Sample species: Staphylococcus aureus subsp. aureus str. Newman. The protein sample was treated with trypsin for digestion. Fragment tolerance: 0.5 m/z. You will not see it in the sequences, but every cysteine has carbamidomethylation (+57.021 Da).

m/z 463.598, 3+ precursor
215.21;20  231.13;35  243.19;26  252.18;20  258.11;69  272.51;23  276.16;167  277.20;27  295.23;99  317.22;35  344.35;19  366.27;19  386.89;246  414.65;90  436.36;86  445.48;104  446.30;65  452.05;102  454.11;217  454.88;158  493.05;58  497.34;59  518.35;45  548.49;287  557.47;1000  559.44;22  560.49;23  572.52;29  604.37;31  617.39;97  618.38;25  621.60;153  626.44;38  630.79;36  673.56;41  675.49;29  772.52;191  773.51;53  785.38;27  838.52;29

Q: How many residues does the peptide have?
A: 12 amino acid residues.

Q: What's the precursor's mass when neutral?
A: (m/z − 1.00728) × 3 = 1387.772 Da.

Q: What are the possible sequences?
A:
#1 FKEIVPAKAEEK, probability 0.99

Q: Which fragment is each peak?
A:
604.37	y5
675.49	y6 +A
772.52	y7 +P
386.89	y7 2+
436.36	y8 2+ +V
621.60	y11 2+ +KEI
414.65	y11 3+
518.35	b4
617.39	b5 +V
785.38	b7 +PA
276.16	y2 or b2
548.49	b10-H2O 2+ or y10-H2O 2+
557.47	y10 2+ or b10 2+
618.38	b5 M+1
773.51	y7 M+1